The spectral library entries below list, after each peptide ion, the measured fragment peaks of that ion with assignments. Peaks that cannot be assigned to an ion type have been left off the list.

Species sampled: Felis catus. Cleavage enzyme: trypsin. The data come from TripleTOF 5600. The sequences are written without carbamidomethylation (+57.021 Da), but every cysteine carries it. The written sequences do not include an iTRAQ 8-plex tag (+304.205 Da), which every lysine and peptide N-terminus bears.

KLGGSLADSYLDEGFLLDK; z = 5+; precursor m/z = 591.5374
136.08 | 1000 [immonium Y]
187.07 | 88 [internal AD]
201.12 | 127 [internal SL]
217.08 | 123 [internal DE-28]
229.12 | 165 [internal LD]
245.08 | 296 [internal DE]
305.21 | 109 [intact tag]
369.26 | 252 [b1(2+)]
451.32 | 942 [y1]
566.35 | 719 [y2]
679.42 | 223 [y3]
719.43 | 233 [b9(2+)]
737.51 | 167 [b1]
792.51 | 83 [y4]
800.96 | 86 [b10(2+)]
850.59 | 161 [b2]
907.62 | 81 [b3]
964.63 | 160 [b4]
1033.66 | 195 [b5-18]
1051.68 | 341 [b5]
1136.75 | 160 [a6]
1146.74 | 83 [b6-18]
1164.75 | 203 [b6]
1235.79 | 249 [b7]
1350.82 | 567 [b8]
1419.84 | 450 [b9-18]
1582.91 | 216 [b10-18]
1829.00 | 92 [b12]
How sure: very strong

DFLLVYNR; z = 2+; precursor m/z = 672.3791
136.08 | 82 [immonium Y]
158.09 | 47 [y1-17]
175.12 | 220 [y1]
272.14 | 62 [y2-17]
420.24 | 217 [b1]
435.20 | 54 [y3-17]
452.23 | 50 [y3]
551.30 | 52 [y4]
680.40 | 127 [b3]
777.47 | 43 [y6]
924.53 | 166 [y7]
1343.76 | 1000 [prec]
How sure: very strong

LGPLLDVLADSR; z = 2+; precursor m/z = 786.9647
175.12 | 126 [y1]
262.15 | 542 [y2]
305.21 | 170 [intact tag]
390.30 | 68 [a1]
418.30 | 280 [b1]
475.32 | 118 [b2]
775.39 | 60 [y7]
888.48 | 51 [y8]
913.56 | 95 [b6]
1012.64 | 53 [b7]
1098.62 | 104 [y10]
1155.65 | 57 [y11]
1311.78 | 76 [b10]
1572.92 | 1000 [prec]
How sure: very strong

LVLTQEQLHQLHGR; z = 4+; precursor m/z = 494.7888
110.07 | 395 [immonium H]
158.09 | 107 [y1-17]
175.12 | 320 [y1]
232.14 | 126 [y2]
305.21 | 838 [intact tag]
352.17 | 83 [y3-17]
390.30 | 173 [a1]
418.30 | 1000 [b1]
482.28 | 181 [y4]
489.37 | 98 [a2]
517.36 | 354 [b2]
593.31 | 102 [y5-17]
610.34 | 194 [y5]
747.39 | 169 [y6]
860.49 | 104 [y7]
How sure: very strong